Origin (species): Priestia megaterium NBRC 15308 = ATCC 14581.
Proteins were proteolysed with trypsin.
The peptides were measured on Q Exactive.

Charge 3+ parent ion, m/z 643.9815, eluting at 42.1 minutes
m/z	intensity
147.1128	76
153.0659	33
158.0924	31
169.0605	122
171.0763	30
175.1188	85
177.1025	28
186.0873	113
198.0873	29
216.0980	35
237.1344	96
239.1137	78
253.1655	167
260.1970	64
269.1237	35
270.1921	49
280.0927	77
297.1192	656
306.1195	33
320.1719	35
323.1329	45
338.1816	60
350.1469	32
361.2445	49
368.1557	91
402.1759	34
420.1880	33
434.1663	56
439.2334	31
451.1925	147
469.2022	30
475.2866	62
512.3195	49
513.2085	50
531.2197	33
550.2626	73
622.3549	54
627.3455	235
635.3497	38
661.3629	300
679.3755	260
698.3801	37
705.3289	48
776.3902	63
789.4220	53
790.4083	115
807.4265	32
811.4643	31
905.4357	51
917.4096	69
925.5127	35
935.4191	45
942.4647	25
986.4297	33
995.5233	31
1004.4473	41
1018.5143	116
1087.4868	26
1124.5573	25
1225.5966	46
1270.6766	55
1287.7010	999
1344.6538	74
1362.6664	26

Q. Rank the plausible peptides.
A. (pyro)-QGQATVHTESTQGFNTLK
Assignment confidence: almost certain

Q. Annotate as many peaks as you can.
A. 147.1128 -> y1, 158.0924 -> GQ-CO internal, 169.0605 -> b2, 186.0873 -> GQ internal, 198.0873 -> NT-H2O internal, 216.0980 -> NT internal, 237.1344 -> VH internal, 239.1137 -> HT internal, 260.1970 -> y2, 269.1237 -> a3, 280.0927 -> b3-NH3, 297.1192 -> b3, 320.1719 -> TVH-H2O internal, 338.1816 -> TVH internal, 350.1469 -> b4-H2O, 361.2445 -> y3, 368.1557 -> b4, 420.1880 -> GFNT internal, 451.1925 -> b5-H2O, 469.2022 -> b5, 475.2866 -> y4, 550.2626 -> b6-H2O, 622.3549 -> y5, 661.3629 -> y6-H2O, 679.3755 -> y6, 705.3289 -> b7, 789.4220 -> y7-H2O, 790.4083 -> y7-NH3, 807.4265 -> y7, 917.4096 -> b9-H2O, 935.4191 -> b9, 995.5233 -> y9, 1004.4473 -> b10-H2O, 1124.5573 -> y10, 1225.5966 -> y11, 1344.6538 -> y12-H2O, 1362.6664 -> y12
Looks chimeric with: LRIEDALNSTR, charge 2, m/z 644.35; its peaks: 175.1188 -> y1, 270.1921 -> b2, 512.3195 -> b4, 627.3455 -> b5, 698.3801 -> b6, 776.3902 -> y7, 811.4643 -> b7, 905.4357 -> y8, 925.5127 -> b8, 1018.5143 -> y9